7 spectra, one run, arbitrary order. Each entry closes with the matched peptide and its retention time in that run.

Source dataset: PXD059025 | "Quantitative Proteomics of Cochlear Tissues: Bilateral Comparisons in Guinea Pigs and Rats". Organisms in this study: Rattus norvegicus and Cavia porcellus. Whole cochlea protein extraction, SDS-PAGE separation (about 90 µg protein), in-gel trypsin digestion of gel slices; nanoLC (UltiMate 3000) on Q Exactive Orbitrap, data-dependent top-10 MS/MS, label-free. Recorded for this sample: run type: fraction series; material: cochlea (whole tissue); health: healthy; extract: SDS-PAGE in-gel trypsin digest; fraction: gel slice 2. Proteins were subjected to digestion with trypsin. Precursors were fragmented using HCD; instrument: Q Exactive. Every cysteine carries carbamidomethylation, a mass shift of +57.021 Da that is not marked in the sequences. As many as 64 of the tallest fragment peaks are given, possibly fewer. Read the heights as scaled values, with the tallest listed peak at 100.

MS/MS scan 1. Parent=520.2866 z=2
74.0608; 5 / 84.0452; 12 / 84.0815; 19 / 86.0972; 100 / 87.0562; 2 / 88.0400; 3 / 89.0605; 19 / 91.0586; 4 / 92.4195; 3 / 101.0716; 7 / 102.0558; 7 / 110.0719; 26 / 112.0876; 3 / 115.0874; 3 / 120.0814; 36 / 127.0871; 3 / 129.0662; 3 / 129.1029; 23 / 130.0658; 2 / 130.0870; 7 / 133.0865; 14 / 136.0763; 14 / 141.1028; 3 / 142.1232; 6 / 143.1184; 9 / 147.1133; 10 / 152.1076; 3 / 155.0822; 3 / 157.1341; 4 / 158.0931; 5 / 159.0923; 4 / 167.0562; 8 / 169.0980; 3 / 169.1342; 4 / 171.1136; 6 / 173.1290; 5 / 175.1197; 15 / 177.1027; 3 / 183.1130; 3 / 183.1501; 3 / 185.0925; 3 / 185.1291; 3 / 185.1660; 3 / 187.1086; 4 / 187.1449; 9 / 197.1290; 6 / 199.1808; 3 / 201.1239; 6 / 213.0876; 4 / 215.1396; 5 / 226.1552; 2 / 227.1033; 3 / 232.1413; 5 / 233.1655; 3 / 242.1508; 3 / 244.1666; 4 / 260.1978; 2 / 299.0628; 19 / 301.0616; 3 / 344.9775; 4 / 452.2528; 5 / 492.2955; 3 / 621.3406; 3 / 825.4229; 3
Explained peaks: 86.0972 immonium L/I, 120.0814 immonium F, 175.1197 y1, 84.0452 immonium E-H2O, 187.1449 a2, 102.0558 immonium E, 197.1290 b2-H2O, 215.1396 b2, 74.0608 immonium T, 158.0931 y1-NH3, 244.1666 a3, 825.4229 y7, 492.2955 y4, 112.0876 immonium R-NH3, 621.3406 y5
Likeliest peptide: LTGFEVFAR, 0.95
tR = 34.0 min

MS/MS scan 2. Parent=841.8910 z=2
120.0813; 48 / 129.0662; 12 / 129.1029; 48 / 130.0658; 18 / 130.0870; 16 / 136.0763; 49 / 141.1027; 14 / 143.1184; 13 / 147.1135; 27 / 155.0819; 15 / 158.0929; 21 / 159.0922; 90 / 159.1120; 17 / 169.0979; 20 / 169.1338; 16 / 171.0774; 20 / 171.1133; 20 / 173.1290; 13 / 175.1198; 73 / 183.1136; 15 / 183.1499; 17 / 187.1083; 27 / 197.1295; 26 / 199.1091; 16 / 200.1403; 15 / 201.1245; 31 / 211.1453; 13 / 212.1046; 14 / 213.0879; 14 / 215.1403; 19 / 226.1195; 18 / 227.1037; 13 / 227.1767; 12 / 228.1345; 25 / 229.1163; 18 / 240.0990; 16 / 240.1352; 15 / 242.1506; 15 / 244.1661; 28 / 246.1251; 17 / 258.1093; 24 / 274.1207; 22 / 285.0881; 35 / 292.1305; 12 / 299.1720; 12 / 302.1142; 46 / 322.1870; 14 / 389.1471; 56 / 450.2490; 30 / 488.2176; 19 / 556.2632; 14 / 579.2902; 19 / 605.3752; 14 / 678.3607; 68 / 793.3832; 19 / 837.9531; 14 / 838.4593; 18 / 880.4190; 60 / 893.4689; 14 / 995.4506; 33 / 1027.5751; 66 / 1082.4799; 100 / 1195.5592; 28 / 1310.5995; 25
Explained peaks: 1082.4799 y9, 159.0922 immonium W, 175.1198 y1, 678.3607 y5, 880.4190 y7, 389.1471 internal SWD, 120.0813 immonium F, 302.1142 internal WD, 995.4506 y8, 201.1245 internal IS, 450.2490 y3, 1195.5592 y10, 187.1083 b2, 1310.5995 y11, 258.1093 internal EQ, 274.1207 internal SW, 158.0929 y1-NH3, 169.0979 b2-H2O, 488.2176 b4, 793.3832 y6, 579.2902 y4, 159.1120 a2, 246.1251 internal SW-CO, 240.0990 internal EQ-H2O, 183.1136 internal IS-H2O, 322.1870 y2, 173.1290 internal IS-CO
Likeliest peptide: VSWDISDSDVEQFR, 0.99
tR = 34.5 min

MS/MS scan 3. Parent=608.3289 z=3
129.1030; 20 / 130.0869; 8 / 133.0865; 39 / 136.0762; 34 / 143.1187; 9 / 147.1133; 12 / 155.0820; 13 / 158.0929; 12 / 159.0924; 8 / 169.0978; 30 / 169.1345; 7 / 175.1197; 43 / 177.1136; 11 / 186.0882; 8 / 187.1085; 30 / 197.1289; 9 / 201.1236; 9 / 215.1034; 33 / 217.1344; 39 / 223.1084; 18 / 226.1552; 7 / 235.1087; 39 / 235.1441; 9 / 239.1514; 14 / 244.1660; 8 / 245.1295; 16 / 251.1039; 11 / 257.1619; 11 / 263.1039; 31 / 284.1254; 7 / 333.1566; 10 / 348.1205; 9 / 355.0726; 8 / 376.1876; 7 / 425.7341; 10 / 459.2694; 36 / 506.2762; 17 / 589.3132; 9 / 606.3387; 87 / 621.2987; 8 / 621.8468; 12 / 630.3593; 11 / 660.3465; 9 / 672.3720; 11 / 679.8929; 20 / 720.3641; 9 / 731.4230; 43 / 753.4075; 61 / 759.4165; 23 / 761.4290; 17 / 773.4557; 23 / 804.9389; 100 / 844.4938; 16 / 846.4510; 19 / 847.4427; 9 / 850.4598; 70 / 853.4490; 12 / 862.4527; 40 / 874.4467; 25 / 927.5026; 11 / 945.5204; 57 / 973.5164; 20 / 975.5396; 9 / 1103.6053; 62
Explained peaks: 804.9389 y14(2+), 606.3387 y5, 850.4598 y7, 1103.6053 y10, 753.4075 y6, 945.5204 a9, 175.1197 y1, 862.4527 y15(2+), 217.1344 internal PF-CO, 459.2694 y4, 136.0762 immonium Y, 215.1034 b2, 187.1085 a2, 874.4467 b8, 973.5164 b9, 679.8929 y12(2+), 846.4510 a8, 223.1084 internal SY-CO, 506.2762 internal SYVR, 761.4290 y13(2+), 245.1295 internal PF, 155.0820 internal PG, 853.4490 y15-H2O(2+), 158.0929 y1-NH3, 621.8468 y11-NH3(2+), 251.1039 internal SY, 630.3593 y11(2+), 257.1619 y2-NH3, 425.7341 y7(2+), 333.1566 internal FGQ, 720.3641 b6, 589.3132 y5-NH3, 197.1289 internal VP, 186.0882 internal GQ, 284.1254 b3-H2O, 169.1345 internal VP-CO
Likeliest peptide: VDSYVRPGVPFFGQVR, 0.99
tR = 35.3 min

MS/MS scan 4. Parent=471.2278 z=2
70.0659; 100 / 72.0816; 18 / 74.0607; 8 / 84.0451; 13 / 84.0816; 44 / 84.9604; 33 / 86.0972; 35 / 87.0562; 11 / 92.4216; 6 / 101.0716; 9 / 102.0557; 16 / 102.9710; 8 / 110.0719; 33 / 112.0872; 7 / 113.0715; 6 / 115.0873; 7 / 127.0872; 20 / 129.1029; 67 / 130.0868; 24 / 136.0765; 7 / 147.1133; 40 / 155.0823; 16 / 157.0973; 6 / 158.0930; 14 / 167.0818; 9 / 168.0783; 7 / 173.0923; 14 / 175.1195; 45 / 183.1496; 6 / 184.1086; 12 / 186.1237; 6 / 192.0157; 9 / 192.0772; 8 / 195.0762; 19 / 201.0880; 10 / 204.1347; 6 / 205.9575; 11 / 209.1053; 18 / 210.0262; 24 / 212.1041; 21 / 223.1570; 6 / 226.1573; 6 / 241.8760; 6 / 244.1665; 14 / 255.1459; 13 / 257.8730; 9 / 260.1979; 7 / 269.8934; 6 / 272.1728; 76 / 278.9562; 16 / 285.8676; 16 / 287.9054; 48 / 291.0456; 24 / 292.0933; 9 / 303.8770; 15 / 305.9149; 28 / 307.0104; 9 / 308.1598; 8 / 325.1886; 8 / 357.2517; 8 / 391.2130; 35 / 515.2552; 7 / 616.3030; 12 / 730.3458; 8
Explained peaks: 70.0659 immonium P, 272.1728 y2, 175.1195 y1, 212.1041 b2, 195.0762 b2-NH3, 102.0557 immonium E, 158.0930 y1-NH3, 255.1459 y2-NH3, 84.0451 immonium E-H2O, 184.1086 a2, 616.3030 y5, 87.0562 a1, 74.0607 immonium T, 730.3458 y6, 515.2552 y4, 112.0872 immonium R-NH3
Likeliest peptide: NPNTNEPR, 0.99
tR = 11.6 min

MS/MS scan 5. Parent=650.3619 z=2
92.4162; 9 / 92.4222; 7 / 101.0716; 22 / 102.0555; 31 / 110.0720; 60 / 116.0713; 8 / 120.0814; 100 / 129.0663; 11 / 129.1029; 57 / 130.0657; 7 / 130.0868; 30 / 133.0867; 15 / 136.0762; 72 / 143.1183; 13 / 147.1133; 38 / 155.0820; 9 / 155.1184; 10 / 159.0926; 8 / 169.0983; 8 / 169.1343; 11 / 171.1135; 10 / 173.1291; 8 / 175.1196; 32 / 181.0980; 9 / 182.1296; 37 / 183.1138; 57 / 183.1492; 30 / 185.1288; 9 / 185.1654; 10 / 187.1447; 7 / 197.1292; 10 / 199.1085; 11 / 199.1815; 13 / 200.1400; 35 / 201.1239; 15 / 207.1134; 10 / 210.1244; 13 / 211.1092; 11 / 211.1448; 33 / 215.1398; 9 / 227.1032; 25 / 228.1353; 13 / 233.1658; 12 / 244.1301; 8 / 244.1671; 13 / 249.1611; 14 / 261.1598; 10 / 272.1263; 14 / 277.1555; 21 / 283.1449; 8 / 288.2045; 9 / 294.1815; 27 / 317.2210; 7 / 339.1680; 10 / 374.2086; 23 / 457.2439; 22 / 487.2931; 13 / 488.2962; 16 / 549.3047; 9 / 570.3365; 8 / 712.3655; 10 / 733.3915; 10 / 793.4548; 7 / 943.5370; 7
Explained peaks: 120.0814 immonium F, 136.0762 immonium Y, 129.1029 y1-H2O, 147.1133 y1, 200.1400 a2, 102.0555 immonium E, 130.0868 y1-NH3, 294.1815 y2, 374.2086 internal PLY, 101.0716 a1, 457.2439 y3, 277.1555 y2-NH3, 210.1244 b2-H2O, 228.1353 b2, 487.2931 internal PLYL, 211.1092 b2-NH3, 339.1680 b3-H2O, 733.3915 y5, 712.3655 b6-H2O, 549.3047 b5-H2O, 570.3365 y4, 943.5370 y7
Likeliest peptide: QVEPLYLYFK, 0.99
tR = 38.6 min

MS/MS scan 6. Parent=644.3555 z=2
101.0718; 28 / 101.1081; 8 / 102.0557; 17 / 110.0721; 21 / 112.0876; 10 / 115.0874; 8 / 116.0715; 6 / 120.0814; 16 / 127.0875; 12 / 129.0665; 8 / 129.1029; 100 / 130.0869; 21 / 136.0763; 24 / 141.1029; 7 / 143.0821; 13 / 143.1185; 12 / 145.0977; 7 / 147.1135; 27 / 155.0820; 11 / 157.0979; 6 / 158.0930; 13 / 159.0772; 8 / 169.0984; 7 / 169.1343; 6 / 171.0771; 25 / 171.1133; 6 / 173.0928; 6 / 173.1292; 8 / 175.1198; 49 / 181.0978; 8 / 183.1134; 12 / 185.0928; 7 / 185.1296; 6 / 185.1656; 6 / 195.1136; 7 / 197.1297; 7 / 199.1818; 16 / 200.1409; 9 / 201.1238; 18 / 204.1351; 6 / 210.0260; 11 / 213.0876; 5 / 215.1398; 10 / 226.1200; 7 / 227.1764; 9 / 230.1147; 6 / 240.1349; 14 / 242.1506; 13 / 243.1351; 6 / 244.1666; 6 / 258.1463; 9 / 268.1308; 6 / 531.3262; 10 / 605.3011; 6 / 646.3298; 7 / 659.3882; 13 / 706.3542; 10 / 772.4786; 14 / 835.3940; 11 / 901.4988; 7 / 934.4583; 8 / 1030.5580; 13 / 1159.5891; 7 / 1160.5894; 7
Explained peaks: 175.1198 y1, 101.0718 immonium Q, 102.0557 immonium E, 772.4786 y7, 240.1349 b2-H2O, 659.3882 y6, 158.0930 y1-NH3, 1030.5580 y9, 531.3262 y5, 112.0876 immonium R-NH3, 258.1463 b2, 101.1081 a1, 1160.5894 y10 13C, 1159.5891 y10
Likeliest peptide: KEEELQTALAR, 0.99
tR = 23.7 min

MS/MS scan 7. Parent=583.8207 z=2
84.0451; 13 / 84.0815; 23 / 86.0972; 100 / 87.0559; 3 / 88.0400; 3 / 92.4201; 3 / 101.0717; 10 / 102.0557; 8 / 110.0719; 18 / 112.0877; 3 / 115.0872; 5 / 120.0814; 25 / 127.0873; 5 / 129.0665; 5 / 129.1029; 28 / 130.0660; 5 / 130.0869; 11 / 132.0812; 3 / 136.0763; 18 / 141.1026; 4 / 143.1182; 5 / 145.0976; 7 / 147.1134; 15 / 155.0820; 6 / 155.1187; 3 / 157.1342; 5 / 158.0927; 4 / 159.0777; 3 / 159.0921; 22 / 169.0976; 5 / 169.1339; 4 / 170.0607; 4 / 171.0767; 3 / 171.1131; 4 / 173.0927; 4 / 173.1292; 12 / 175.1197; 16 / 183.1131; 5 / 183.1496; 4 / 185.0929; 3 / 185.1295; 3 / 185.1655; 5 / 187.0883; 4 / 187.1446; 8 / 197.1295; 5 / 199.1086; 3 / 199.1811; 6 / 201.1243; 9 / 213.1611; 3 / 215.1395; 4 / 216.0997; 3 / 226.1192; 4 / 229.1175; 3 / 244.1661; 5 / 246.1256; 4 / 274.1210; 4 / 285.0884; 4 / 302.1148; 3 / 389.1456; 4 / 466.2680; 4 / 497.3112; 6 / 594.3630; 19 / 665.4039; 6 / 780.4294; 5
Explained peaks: 86.0972 immonium L/I, 129.1029 y1-H2O, 84.0815 immonium K-NH3, 159.0921 immonium W, 594.3630 y6, 147.1134 y1, 173.1292 a2, 130.0869 y1-NH3, 201.1243 b2, 497.3112 y5, 665.4039 y7, 780.4294 y8, 183.1131 b2-H2O, 389.1456 internal SWD, 88.0400 immonium D
Likeliest peptide: ISWDAPPGPVK, 0.99
tR = 30.4 min